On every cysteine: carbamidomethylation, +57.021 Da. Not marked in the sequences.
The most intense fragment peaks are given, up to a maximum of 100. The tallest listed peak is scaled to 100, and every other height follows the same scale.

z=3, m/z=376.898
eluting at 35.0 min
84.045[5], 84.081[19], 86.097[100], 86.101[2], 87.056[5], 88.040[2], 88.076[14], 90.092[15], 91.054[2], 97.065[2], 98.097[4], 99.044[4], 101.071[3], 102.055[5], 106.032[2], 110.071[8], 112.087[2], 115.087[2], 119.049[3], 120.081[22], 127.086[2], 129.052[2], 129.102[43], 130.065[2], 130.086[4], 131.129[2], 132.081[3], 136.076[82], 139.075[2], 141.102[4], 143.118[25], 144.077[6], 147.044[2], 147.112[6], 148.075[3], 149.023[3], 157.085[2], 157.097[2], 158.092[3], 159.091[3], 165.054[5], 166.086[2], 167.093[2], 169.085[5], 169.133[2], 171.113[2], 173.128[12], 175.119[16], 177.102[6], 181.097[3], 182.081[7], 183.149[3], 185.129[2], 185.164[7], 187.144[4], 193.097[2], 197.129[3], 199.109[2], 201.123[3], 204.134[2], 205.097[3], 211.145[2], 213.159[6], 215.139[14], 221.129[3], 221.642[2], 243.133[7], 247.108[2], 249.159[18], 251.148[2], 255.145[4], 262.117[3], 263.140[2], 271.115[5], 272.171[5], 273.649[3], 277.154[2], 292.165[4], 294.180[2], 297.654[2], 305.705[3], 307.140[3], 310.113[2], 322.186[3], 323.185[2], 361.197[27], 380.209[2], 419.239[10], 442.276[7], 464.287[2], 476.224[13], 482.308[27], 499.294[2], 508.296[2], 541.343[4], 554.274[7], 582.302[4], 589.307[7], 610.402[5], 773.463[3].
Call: LELYKPLPR
Confidence: very likely, 90%
Backbone bonds with an ion: 7 of 8
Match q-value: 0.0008
Peptide ends: one end was not made by the enzyme
Fragment annotation:
* 84.045 = immonium E-H2O
* 84.081 = immonium K-NH3
* 86.097 = immonium L/I
* 102.055 = immonium E
* 112.087 = immonium R-NH3
* 136.076 = immonium Y
* 158.092 = y1-NH3
* 175.119 = y1
* 215.139 = a2
* 243.133 = b2
* 255.145 = y2-NH3
* 272.171 = y2
* 305.705 = y5++
* 482.308 = y4
* 499.294 = y8-H2O++
* 508.296 = y8++
* 610.402 = y5
* 773.463 = y6

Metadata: Sample details: material: liver. The digest was prepared with trypsin. These are HCD spectra.